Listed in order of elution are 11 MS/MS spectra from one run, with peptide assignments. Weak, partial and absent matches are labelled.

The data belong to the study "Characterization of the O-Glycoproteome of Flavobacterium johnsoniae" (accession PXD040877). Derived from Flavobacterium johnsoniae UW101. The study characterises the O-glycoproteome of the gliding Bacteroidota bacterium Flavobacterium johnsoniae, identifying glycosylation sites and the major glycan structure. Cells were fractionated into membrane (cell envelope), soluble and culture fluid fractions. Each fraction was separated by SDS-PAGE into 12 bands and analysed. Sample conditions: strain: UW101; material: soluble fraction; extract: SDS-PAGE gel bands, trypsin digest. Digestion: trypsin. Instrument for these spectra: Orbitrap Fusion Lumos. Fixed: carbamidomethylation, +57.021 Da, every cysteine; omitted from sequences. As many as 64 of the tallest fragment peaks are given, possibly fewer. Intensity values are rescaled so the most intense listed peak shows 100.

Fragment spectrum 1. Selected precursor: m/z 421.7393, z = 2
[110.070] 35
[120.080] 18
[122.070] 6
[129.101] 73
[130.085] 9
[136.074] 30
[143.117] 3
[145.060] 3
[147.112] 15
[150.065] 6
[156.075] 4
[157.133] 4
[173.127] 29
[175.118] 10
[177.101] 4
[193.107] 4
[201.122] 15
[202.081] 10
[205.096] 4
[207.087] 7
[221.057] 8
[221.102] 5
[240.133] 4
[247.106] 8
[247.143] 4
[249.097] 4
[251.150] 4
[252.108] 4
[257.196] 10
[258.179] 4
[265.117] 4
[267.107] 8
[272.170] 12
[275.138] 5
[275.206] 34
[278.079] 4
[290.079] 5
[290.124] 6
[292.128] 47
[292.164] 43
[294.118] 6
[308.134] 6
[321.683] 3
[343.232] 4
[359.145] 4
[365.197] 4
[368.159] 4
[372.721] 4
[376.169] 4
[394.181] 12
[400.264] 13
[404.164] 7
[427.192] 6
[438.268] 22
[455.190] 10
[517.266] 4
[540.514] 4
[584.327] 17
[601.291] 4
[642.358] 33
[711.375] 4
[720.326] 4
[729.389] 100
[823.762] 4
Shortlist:
* ISGFYKK - 80%
* other - 20%
Neutral mass: 841.464 Da
Fragment ions:
m/z 120.080: F immonium
m/z 129.101: y1-H2O
m/z 130.085: y1-NH3
m/z 136.074: Y immonium
m/z 145.060: internal SG
m/z 147.112: y1
m/z 173.127: a2
m/z 177.101: internal GF-CO
m/z 201.122: b2
m/z 205.096: internal GF
m/z 240.133: b3-H2O
m/z 257.196: y2-H2O
m/z 258.179: y2-NH3
m/z 275.206: y2
m/z 292.128: internal SGF
m/z 292.164: internal YK
m/z 321.683: y5++
m/z 365.197: y6++
m/z 368.159: internal GFY
m/z 438.268: y3
m/z 455.190: internal SGFY
m/z 642.358: y5
m/z 711.375: y6-H2O
m/z 729.389: y6

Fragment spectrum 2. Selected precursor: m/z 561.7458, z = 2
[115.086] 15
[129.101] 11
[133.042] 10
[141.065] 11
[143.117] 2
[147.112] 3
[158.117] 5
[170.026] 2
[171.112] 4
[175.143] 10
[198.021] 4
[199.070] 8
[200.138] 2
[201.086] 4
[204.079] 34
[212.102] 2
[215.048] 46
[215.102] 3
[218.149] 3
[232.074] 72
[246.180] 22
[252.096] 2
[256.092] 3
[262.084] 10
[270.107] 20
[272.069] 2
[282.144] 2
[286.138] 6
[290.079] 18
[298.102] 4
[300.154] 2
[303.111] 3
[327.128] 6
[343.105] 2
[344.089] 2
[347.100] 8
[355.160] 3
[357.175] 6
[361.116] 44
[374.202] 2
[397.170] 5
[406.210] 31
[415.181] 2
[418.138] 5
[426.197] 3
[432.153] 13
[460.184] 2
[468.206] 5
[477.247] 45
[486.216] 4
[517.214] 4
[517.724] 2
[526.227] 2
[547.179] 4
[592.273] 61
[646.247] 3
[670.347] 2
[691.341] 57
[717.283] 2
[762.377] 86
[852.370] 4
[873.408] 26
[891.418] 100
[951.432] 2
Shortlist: unidentified
Neutral mass: 1121.477 Da

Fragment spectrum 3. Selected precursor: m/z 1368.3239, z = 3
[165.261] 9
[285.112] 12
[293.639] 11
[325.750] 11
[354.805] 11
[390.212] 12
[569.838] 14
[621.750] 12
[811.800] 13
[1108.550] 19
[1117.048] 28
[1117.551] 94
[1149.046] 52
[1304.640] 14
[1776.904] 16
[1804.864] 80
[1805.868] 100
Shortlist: no confident match
Neutral mass: 4101.950 Da

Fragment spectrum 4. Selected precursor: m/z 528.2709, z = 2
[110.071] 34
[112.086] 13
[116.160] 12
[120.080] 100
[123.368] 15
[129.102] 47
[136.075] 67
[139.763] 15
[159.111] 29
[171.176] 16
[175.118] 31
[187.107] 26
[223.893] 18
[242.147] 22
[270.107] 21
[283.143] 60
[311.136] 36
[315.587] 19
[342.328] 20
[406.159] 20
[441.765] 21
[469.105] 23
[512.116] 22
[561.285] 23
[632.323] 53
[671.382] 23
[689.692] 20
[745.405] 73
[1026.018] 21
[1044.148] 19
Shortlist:
* FYLAGEVEK - 80%
* other - 20%
Neutral mass: 1054.527 Da
Fragment ions:
m/z 120.080: F immonium
m/z 129.102: y1-H2O
m/z 136.075: Y immonium
m/z 283.143: a2
m/z 311.136: b2
m/z 561.285: y5
m/z 632.323: y6
m/z 745.405: y7

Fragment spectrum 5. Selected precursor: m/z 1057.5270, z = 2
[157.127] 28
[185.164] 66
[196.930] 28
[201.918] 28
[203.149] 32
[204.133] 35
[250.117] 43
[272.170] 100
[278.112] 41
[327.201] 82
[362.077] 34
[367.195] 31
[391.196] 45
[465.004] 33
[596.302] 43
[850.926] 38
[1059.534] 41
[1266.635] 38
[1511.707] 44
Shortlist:
* VINYITEEGKEEIAASYGK - 90%
Error: -8.7 ppm | Organism: Flavobacterium johnsoniae | Neutral mass: 2113.039 Da | Stretches of unproven order: V1-N3, Y4-I5, T6-I13, A14-S16, G18-K19
Fragment ions:
m/z 185.164: a2
m/z 204.133: y2
m/z 327.201: b3
m/z 367.195: y3
m/z 391.196: internal INY
m/z 596.302: y6
m/z 1511.707: y14

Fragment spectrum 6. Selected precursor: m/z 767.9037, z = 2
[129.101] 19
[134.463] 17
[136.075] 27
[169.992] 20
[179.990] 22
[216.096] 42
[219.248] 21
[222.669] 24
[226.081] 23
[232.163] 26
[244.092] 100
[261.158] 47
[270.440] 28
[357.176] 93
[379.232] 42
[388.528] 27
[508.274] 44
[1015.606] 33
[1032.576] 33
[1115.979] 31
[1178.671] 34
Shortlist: no reliable match
Neutral mass: 1533.793 Da

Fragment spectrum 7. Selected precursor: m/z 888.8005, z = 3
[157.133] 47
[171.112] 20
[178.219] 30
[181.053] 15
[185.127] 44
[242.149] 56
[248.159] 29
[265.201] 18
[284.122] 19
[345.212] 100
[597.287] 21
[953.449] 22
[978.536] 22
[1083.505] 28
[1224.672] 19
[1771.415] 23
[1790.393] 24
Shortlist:
* ALGLFGTEITRYDHLVTFDGLPTK - 60%
* other - 40%
Neutral mass: 2663.380 Da
Fragment ions:
m/z 157.133: a2
m/z 171.112: internal LG
m/z 185.127: b2
m/z 242.149: b3
m/z 248.159: y2
m/z 345.212: y3

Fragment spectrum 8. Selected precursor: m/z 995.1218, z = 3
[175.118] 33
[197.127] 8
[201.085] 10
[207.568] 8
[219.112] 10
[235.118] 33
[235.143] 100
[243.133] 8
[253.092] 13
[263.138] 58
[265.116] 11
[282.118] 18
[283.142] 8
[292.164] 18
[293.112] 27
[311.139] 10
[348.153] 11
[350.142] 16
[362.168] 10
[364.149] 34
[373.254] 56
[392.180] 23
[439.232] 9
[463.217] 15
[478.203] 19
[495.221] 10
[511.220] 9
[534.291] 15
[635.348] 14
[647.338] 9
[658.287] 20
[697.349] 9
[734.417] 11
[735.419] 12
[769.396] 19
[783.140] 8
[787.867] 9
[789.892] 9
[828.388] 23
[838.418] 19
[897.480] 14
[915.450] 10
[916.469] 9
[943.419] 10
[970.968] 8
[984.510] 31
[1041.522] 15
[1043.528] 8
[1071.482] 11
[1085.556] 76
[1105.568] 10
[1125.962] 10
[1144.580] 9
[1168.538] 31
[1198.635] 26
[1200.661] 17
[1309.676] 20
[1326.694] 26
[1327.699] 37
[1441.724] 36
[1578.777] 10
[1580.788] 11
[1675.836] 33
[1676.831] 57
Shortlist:
* SGHIFNISSVGGYYGEFPGWGIYCSTK - 90%
Error: -7.1 ppm | Organism: Flavobacterium johnsoniae | Neutral mass: 2982.344 Da | Stretches of unproven order: S1-H3, I4-I7, S8-F17, G19-W20, G21-I22, C24-K27
Fragment ions:
m/z 282.118: b3
m/z 495.221: y4
m/z 658.287: y5
m/z 769.396: b7
m/z 828.388: y7
m/z 838.418: b8-H2O
m/z 1071.482: y9
m/z 1168.538: y10

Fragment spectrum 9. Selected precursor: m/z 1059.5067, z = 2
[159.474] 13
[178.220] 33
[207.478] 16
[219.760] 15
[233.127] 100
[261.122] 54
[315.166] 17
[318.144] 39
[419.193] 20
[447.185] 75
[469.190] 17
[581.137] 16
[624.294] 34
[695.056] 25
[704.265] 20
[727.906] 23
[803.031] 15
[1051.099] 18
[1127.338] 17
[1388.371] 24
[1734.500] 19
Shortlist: not identified
Neutral mass: 2116.999 Da

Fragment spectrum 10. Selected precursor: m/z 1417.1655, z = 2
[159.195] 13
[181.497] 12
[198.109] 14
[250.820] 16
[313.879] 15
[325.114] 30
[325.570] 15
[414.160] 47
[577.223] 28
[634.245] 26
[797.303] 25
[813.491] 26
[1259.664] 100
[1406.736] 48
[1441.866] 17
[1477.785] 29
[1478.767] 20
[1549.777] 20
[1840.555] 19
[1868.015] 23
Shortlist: no reliable match
Neutral mass: 2832.316 Da

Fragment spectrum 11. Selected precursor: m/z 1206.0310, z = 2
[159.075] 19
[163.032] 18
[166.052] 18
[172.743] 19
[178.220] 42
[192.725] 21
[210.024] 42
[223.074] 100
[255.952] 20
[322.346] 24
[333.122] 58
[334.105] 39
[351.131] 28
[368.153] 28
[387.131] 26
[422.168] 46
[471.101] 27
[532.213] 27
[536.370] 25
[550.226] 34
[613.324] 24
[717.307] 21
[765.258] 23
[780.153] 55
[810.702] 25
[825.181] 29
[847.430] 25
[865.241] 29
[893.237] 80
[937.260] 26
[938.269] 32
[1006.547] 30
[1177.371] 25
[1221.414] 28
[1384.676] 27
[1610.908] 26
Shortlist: no reliable match
Neutral mass: 2410.047 Da